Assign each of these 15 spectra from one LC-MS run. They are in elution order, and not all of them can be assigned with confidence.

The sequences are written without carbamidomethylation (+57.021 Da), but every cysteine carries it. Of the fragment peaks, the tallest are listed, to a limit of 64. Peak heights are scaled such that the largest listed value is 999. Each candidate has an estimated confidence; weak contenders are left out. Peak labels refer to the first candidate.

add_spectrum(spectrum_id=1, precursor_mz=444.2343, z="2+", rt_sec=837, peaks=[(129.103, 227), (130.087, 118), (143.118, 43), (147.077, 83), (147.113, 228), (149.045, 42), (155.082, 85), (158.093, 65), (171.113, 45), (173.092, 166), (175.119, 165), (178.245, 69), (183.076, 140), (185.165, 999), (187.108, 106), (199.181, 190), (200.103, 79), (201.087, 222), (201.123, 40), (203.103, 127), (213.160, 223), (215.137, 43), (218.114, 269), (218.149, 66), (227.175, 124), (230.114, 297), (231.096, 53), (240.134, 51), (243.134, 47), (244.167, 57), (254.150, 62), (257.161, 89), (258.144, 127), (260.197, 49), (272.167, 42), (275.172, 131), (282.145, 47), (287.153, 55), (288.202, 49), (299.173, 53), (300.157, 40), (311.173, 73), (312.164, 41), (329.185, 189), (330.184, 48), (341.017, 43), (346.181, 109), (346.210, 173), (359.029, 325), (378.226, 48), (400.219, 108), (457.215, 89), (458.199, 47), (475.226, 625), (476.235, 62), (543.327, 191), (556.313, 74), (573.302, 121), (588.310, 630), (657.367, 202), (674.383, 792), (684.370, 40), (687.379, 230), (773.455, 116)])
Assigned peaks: 158.093 y(1)-NH3, 173.092 a(2), 175.119 y(1), 183.076 b(2)-H2O, 201.087 b(2), 282.145 b(3)-H2O, 300.157 b(3), 346.181 y(3), 457.215 y(4)-H2O, 458.199 y(4)-NH3, 475.226 y(4), 588.310 y(5), 687.379 y(6)
Possible identities:
- EAVIENGR | very high
Modifications: none

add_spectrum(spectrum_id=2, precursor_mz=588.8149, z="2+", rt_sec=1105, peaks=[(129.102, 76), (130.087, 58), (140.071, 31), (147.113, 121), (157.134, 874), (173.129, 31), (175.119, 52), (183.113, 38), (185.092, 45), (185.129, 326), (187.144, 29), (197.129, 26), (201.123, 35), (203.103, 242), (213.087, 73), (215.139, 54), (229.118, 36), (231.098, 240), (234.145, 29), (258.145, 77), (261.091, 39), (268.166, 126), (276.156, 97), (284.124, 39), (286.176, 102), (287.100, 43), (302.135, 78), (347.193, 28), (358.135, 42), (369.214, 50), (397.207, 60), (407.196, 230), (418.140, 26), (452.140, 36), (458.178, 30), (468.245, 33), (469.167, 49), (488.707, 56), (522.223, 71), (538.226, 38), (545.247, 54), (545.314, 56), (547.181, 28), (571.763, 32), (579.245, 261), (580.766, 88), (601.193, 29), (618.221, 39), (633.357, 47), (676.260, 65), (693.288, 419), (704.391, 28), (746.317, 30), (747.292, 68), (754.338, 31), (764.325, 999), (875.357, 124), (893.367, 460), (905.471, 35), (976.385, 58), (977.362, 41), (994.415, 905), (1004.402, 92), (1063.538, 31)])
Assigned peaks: 129.102 y(1)-H2O, 130.087 y(1)-NH3, 147.113 y(1), 173.129 a(2), 183.113 b(2)-H2O, 201.123 b(2), 234.145 y(2), 633.357 y(6), 704.391 y(7), 905.471 y(9), 1063.538 y(11)
Possible identities:
- LSASNAAQTVSK | high
Modifications: none
Another precursor seems to contribute: ALTEANGDMEK [z=2] - 185.129 b(2), 276.156 y(2), 286.176 b(3), 407.196 y(3), 522.223 y(4), 579.245 y(5), 693.288 y(6), 764.325 y(7), 893.367 y(8), 994.415 y(9)

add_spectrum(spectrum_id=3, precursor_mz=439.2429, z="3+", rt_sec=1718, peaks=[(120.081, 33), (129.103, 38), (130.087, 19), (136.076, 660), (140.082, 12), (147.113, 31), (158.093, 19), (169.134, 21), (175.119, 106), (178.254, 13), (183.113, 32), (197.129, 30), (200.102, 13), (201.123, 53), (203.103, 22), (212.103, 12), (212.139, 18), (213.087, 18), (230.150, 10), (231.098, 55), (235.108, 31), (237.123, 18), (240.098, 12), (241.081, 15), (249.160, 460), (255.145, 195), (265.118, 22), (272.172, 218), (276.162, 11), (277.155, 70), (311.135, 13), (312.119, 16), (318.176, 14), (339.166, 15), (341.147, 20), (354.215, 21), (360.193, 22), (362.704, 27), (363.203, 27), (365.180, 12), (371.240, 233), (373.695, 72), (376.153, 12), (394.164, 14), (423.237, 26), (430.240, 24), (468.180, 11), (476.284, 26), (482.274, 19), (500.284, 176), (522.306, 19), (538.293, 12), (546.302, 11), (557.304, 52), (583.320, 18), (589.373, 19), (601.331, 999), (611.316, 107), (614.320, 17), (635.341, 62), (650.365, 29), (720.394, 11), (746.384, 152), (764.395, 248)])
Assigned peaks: 136.076 imm. Y, 158.093 y(1)-NH3, 175.119 y(1), 249.160 a(2), 277.155 b(2), 546.302 y(6), 614.320 b(5)
Possible identities:
- YLHSLGVAGTAAR | moderate

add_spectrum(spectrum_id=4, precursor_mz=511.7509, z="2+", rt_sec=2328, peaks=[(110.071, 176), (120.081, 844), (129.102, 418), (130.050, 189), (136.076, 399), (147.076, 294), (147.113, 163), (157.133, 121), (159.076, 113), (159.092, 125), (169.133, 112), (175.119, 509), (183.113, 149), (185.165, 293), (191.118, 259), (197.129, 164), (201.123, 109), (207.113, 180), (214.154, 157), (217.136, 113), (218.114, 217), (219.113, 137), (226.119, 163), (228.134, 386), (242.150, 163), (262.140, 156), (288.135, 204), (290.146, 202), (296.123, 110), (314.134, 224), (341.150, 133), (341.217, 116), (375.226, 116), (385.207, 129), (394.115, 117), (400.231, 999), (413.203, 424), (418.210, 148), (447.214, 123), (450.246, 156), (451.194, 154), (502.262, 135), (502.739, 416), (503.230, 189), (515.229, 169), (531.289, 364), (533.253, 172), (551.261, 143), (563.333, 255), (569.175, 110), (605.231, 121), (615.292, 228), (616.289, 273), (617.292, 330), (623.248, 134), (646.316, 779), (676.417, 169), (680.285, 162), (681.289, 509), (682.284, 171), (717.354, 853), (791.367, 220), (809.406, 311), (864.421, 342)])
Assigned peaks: 120.081 imm. F, 159.076 b(2), 175.119 y(1), 288.135 b(3)-H2O, 290.146 y(2), 502.739 precursor-H2O²⁺, 531.289 y(4), 646.316 y(5), 717.354 y(6), 864.421 y(7)
Possible identities:
- ASFADLQDR | very high
Modifications: none

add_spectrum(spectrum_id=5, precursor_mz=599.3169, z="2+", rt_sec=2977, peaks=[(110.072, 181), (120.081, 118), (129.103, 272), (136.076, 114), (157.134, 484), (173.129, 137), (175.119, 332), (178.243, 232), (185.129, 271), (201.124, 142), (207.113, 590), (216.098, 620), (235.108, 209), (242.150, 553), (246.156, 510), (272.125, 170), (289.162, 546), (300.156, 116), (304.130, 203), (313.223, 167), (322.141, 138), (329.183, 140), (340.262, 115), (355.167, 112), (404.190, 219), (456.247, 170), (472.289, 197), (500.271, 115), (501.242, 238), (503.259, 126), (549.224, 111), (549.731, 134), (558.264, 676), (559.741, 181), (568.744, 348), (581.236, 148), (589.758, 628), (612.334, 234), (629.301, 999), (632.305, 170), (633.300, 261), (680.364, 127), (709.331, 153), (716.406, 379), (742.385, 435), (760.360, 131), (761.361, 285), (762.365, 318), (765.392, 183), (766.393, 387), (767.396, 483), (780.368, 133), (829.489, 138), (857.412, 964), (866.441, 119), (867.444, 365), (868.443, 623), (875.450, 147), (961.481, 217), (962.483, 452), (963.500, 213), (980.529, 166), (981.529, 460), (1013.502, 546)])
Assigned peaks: 157.134 a(2), 175.119 y(1), 185.129 b(2), 242.150 b(3), 272.125 int. GVD, 289.162 y(3), 300.156 int. DIA, 404.190 y(4), 456.247 b(5), 501.242 y(5), 558.264 y(6), 629.301 y(7), 742.385 y(8), 857.412 y(9), 1013.502 y(11)
Possible identities:
- ALGVDIAGPDGGR | very high
Modifications: none
Another precursor seems to contribute: SFSLQEAADAR [z=2] - 235.108 b(2), 246.156 y(2), 322.141 b(3), 503.259 y(5), 632.305 y(6), 760.360 y(7)

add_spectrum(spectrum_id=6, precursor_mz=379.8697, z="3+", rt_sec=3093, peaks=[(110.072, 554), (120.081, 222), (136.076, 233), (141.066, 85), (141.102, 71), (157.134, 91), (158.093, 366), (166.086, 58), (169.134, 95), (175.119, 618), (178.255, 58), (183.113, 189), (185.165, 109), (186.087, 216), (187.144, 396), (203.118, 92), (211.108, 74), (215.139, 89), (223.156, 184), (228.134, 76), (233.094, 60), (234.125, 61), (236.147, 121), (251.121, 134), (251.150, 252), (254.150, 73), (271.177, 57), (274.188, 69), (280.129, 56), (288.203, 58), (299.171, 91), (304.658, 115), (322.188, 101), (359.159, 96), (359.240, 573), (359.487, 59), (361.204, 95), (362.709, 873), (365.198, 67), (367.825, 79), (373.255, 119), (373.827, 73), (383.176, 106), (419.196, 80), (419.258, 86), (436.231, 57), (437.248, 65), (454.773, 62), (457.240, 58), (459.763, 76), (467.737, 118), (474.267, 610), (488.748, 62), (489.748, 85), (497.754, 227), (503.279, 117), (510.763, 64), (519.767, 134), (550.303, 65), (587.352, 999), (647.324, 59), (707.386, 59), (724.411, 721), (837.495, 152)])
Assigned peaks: 110.072 imm. H, 158.093 y(1)-NH3, 175.119 y(1), 362.709 y(6)²⁺, 457.240 y(4)-NH3, 474.267 y(4), 707.386 y(6)-NH3, 724.411 y(6), 837.495 y(7)
Possible identities:
- EGNIIHLGER | moderate
- EGNIHILGER | very low

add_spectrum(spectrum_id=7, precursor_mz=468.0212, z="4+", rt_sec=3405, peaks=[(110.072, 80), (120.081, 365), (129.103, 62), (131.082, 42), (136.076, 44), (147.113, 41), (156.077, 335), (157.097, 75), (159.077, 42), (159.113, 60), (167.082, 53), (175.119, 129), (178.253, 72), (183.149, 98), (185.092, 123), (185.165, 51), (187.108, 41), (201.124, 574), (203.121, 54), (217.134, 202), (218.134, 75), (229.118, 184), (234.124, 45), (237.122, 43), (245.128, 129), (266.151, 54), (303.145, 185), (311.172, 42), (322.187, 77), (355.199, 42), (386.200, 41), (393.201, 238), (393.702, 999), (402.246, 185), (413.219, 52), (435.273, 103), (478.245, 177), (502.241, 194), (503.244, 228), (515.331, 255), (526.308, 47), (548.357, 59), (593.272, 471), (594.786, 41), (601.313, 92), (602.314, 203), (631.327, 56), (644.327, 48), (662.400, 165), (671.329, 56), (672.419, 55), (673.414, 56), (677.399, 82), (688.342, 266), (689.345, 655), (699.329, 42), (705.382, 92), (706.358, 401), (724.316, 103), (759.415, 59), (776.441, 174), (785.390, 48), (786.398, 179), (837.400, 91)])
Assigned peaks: 110.072 imm. H, 136.076 imm. Y, 175.119 y(1), 413.219 y(3), 526.308 y(4)
Possible identities:
- EIKPVTVATYQIITHR | low
Another precursor seems to contribute: GTNFLNLR [z=2] - 159.077 b(2), 402.246 y(3), 515.331 y(4), 662.400 y(5), 776.441 y(6)

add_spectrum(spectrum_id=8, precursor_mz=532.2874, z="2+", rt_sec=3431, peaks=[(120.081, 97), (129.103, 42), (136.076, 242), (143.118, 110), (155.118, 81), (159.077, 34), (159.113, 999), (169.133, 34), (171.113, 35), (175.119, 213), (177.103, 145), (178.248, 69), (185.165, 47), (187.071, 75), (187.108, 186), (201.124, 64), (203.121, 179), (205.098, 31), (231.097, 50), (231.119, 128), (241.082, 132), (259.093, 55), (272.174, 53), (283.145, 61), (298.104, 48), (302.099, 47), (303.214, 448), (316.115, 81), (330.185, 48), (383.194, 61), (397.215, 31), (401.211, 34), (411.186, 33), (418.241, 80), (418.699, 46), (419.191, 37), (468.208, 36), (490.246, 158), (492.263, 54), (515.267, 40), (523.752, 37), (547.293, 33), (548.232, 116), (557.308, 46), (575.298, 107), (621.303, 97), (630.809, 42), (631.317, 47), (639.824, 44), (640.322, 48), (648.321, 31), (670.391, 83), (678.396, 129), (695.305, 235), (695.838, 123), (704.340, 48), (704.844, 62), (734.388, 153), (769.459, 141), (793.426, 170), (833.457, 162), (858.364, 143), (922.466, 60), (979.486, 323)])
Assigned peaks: 175.119 y(1), 203.121 a(2), 231.119 b(2), 330.185 b(3), 492.263 y(4), 557.308 y(5)-CH4SO, 621.303 y(5), 670.391 y(6)-CH4SO, 734.388 y(6), 769.459 y(7)-CH4SO, 833.457 y(7)
Possible identities:
- VMVLELM(ox)GR | high
Modifications: oxidation on M7
Another precursor seems to contribute: GFYFEEDR [z=2] - 205.098 b(2), 419.191 y(3), 548.232 y(4), 695.305 y(5), 858.364 y(6)

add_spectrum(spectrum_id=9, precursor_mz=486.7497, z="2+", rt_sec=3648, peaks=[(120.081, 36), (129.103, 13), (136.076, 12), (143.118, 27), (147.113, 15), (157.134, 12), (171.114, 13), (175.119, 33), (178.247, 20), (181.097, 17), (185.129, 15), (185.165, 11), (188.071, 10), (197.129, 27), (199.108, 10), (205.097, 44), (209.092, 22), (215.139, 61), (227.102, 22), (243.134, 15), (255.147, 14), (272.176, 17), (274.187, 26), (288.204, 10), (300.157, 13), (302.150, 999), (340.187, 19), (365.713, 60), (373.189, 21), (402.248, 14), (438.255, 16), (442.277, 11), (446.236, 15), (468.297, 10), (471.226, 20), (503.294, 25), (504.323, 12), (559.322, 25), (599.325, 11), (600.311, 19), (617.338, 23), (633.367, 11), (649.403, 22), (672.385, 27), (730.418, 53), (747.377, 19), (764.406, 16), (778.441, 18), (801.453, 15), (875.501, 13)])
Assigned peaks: 120.081 imm. F, 175.119 y(1), 181.097 a(2), 209.092 b(2), 288.204 y(2), 402.248 y(3), 503.294 y(4), 599.325 y(5)-H2O, 600.311 y(5)-NH3, 617.338 y(5), 747.377 y(6)-NH3, 764.406 y(6)
Possible identities:
- (pyro)-QPFNTNLR | high
Modifications: cyclisation to pyroglutamate on the N-terminus

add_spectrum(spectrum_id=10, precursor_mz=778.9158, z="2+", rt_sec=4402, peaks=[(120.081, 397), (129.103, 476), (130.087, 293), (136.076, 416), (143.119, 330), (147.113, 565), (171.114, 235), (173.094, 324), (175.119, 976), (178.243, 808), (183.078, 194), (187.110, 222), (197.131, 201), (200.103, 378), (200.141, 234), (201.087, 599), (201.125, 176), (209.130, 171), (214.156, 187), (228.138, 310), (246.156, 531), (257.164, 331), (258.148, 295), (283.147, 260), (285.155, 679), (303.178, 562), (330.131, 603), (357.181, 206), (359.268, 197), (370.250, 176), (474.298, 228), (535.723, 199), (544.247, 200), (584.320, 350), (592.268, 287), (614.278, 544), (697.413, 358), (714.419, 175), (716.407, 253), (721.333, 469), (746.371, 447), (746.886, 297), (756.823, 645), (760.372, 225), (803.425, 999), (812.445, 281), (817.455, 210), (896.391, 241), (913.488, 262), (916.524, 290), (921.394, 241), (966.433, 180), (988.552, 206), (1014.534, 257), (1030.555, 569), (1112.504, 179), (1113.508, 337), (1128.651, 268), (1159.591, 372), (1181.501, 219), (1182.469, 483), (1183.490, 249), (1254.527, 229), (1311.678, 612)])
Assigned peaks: 129.103 y(1)-H2O, 130.087 y(1)-NH3, 143.119 a(2), 147.113 y(1), 171.114 b(2), 257.164 a(3), 258.148 int. ISG, 285.155 b(3), 357.181 int. NLE, 359.268 y(3), 474.298 y(4), 716.407 y(7), 803.425 y(8), 916.524 y(9), 1030.555 y(10), 1159.591 y(11)
Possible identities:
- GLNLENISGNADVIK | very high
Modifications: none

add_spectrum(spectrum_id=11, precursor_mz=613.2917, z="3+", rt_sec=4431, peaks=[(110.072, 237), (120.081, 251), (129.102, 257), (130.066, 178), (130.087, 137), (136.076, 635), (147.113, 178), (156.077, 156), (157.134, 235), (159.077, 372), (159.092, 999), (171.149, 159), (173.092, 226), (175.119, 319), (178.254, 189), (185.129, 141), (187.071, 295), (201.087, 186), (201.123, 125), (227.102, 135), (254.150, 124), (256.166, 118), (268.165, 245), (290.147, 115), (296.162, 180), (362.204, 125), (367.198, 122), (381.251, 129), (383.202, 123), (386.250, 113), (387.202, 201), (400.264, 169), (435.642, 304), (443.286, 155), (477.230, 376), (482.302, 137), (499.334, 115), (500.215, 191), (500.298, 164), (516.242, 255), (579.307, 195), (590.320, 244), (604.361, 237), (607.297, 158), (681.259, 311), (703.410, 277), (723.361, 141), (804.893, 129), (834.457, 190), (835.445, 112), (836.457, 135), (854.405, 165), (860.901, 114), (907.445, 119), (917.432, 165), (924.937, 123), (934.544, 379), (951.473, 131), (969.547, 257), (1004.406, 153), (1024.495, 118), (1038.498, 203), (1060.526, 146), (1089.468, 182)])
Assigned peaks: 110.072 imm. H, 129.102 y(1)-H2O, 130.087 y(1)-NH3, 147.113 y(1), 579.307 y(11)²⁺, 681.259 b(6), 804.893 y(15)²⁺, 834.457 y(8), 1004.406 b(9)
Possible identities:
- DNHGQEPPEMVAAAMLK | high
Modifications: none
Taxon: Moorella thermoacetica

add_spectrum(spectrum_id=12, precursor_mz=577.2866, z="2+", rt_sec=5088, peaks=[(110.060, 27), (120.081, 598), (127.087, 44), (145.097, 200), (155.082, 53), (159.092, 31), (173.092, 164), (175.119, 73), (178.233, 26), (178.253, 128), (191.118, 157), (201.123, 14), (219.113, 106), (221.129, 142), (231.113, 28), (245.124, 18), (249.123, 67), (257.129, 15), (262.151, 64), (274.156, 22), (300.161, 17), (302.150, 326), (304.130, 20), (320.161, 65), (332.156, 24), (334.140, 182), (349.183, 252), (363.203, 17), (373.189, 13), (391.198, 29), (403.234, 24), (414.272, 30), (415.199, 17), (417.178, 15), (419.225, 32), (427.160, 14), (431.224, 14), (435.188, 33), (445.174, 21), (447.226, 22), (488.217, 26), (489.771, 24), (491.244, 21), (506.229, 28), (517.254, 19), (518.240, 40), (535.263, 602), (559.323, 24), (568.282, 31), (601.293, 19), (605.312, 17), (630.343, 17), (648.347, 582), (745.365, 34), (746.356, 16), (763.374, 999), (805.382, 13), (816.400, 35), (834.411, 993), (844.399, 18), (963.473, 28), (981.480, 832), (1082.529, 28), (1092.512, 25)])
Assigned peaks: 120.081 imm. F, 145.097 a(2), 155.082 b(2)-H2O, 159.092 imm. W, 173.092 b(2), 175.119 y(1), 191.118 int. FA-CO, 219.113 int. FA, 221.129 int. TF-CO, 231.113 int. TF-H2O, 245.124 y(2)-NH3, 249.123 int. TF, 262.151 y(2), 302.150 b(3)-H2O, 320.161 b(3), 332.156 y(3)-NH3, 334.140 int. FAD, 349.183 y(3), 363.203 a(4), 373.189 b(4)-H2O, 391.198 b(4), 415.199 int. DLW, 435.188 int. TFAD, 447.226 int. FADL, 488.217 b(5)-H2O, 491.244 y(8)²⁺, 506.229 b(5), 517.254 y(4)-H2O, 518.240 y(4)-NH3, 535.263 y(4), 568.282 precursor-H2O²⁺, 601.293 b(6)-H2O, 630.343 y(5)-H2O, 648.347 y(5), 745.365 y(6)-H2O, 763.374 y(6), 805.382 b(7), 816.400 y(7)-H2O, 834.411 y(7), 963.473 y(8)-H2O, 981.480 y(8), 1082.529 y(9)
Possible identities:
- ATFADLWSSR | very high
Modifications: none

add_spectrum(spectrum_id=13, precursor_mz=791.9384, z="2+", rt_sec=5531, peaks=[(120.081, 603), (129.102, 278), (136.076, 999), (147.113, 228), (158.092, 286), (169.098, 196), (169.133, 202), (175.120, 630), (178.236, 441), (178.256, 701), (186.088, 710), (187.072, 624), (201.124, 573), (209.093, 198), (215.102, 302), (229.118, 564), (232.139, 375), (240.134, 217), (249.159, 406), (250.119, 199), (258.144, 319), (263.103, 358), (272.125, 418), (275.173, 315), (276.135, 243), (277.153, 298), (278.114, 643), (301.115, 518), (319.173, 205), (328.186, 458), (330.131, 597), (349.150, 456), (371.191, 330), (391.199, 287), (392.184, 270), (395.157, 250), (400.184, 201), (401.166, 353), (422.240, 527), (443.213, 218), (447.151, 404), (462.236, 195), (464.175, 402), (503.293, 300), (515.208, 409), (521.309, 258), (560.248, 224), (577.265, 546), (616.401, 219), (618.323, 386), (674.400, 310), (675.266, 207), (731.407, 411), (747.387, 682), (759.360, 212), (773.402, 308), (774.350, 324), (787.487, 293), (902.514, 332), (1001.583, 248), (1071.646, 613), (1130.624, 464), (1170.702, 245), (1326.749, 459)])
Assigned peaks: 129.102 y(1)-H2O, 147.113 y(1), 209.093 b(2)-H2O, 395.157 b(4)-H2O, 616.401 y(6), 1071.646 y(11), 1170.702 y(12)
Possible identities:
- EPGEVGADLVVGSLIK | high
Modifications: none

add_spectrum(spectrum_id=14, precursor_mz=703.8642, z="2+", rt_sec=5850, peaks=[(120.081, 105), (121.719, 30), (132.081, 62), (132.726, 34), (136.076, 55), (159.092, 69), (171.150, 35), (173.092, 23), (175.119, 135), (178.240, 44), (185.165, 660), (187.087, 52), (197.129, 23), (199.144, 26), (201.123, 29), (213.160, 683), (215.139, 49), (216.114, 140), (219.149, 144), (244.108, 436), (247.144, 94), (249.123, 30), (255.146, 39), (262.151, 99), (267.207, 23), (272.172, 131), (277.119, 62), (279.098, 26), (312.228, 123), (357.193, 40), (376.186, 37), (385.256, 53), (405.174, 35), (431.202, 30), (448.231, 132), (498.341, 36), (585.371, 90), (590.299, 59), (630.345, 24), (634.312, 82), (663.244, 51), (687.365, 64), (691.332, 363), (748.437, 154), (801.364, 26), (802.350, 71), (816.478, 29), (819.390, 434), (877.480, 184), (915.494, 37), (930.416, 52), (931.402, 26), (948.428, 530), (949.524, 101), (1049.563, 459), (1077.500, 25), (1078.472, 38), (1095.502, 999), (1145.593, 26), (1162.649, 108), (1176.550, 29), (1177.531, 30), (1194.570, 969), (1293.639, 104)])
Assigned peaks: 120.081 imm. F, 159.092 imm. W, 171.150 int. VV-CO, 175.119 y(1), 185.165 a(2), 199.144 int. VV, 213.160 b(2), 219.149 int. VF-CO, 247.144 int. VF, 249.123 int. FE-CO, 262.151 y(2), 277.119 int. FE, 312.228 b(3), 376.186 int. VFE, 405.174 int. FEQ, 431.202 y(3)-NH3, 448.231 y(3), 634.312 y(4), 691.332 y(5), 819.390 y(6), 930.416 y(7)-H2O, 931.402 y(7)-NH3, 948.428 y(7), 1077.500 y(8)-H2O, 1078.472 y(8)-NH3, 1095.502 y(8), 1176.550 y(9)-H2O, 1194.570 y(9), 1293.639 y(10)
Possible identities:
- IVVFEQGWWSR | very high
Modifications: none
Another precursor seems to contribute: GWITAEYSLLPR [z=2] - 244.108 b(2), 272.172 y(2), 357.193 b(3), 385.256 y(3), 498.341 y(4), 585.371 y(5), 748.437 y(6), 877.480 y(7), 1049.563 y(9), 1162.649 y(10)

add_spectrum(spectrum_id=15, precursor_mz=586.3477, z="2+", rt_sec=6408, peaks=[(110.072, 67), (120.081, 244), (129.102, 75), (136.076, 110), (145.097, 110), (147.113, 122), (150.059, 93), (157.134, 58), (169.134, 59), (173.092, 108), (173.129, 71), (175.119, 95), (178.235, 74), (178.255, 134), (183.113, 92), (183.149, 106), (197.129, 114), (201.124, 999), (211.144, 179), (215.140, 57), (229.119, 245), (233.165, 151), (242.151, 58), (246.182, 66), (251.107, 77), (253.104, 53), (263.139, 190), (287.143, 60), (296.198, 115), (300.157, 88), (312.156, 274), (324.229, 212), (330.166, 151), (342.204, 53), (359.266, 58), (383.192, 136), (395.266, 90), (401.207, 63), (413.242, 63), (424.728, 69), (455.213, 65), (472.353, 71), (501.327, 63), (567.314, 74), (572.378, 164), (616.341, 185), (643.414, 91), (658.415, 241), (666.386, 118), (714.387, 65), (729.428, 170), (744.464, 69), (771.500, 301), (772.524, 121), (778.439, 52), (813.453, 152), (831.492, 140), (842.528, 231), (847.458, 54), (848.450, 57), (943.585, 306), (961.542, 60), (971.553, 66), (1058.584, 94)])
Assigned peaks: 129.102 y(1)-H2O, 145.097 int. TA-CO, 147.113 y(1), 173.092 int. TA, 197.129 int. IT-H2O, 201.124 a(2), 215.140 int. IT, 229.119 b(2), 246.182 y(2), 300.157 int. LAD, 312.156 b(3)-H2O, 330.166 b(3), 342.204 int. DLL, 359.266 y(3), 383.192 b(4)-H2O, 401.207 b(4), 413.242 int. LADL, 472.353 y(4), 567.314 b(6)-H2O, 658.415 y(6), 771.500 y(7), 943.585 y(9)
Possible identities:
- DITALADLLVK | high
Modifications: none

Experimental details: Species sampled: Moorella thermoacetica ATCC 39073. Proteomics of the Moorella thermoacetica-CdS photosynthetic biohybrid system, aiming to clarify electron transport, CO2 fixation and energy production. Recorded for this sample: strain: ATCC 39073. Protein cleavage by trypsin. Setup: Orbitrap Fusion Lumos, HCD.